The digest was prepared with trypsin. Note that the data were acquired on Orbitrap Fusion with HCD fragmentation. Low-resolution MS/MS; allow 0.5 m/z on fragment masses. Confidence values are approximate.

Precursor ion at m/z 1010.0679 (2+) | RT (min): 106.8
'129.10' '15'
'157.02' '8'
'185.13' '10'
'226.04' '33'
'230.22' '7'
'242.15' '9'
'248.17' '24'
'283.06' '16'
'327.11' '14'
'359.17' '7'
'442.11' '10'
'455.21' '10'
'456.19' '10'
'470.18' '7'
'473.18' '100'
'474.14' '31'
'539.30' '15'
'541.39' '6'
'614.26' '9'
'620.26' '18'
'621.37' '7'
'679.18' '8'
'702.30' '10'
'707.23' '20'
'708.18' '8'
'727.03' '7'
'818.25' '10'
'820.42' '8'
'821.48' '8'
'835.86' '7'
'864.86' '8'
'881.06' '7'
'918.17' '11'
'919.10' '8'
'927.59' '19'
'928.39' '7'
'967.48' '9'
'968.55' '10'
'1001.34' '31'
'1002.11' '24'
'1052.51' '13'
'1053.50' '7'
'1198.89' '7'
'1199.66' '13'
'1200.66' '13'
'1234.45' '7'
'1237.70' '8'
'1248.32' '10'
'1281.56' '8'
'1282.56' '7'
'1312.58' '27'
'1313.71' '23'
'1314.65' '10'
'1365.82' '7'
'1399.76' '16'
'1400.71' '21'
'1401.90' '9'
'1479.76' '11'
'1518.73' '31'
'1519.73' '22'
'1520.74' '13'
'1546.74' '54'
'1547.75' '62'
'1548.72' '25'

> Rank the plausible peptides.
ALGAEVLERLFLSFPQTK (99%)

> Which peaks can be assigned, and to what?
248.17 -> y2; 473.18 -> y4; 620.26 -> y5; 707.23 -> y6; 820.42 -> y7; 967.48 -> y8; 1365.82 -> y11; 918.17 -> y16(2+); 185.13 -> b2; 242.15 -> b3; 442.11 -> b5; 541.39 -> b6; 470.18 -> b9(2+); 1052.51 -> b10; 1199.66 -> b11; 1312.58 -> b12; 1399.76 -> b13; 1546.74 -> b14; 129.10 -> y1-H2O; 230.22 -> y2-H2O; 359.17 -> y3-NH3; 455.21 -> y4-H2O; 157.02 -> a2; 1518.73 -> a14; 1001.34 -> p-H2O(2+); 474.14 -> y4 isotope; 621.37 -> y5 isotope; 708.18 -> y6 isotope; 1053.50 -> b10 isotope; 1200.66 -> b11 isotope; 1313.71 -> b12 isotope; 1547.75 -> b14 isotope

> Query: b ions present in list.
b2, b3, b5, b6, b9, b10, b11, b12, b13 and b14.

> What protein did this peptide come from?
MGC82602 protein (MGC82602, Q6GPU5), residues 24 to 41; the same sequence is also encoded elsewhere (other genes: 1).

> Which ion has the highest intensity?
Identity of m/z 473.18: y4 - the last 4 residues (PQTK), charge 1+.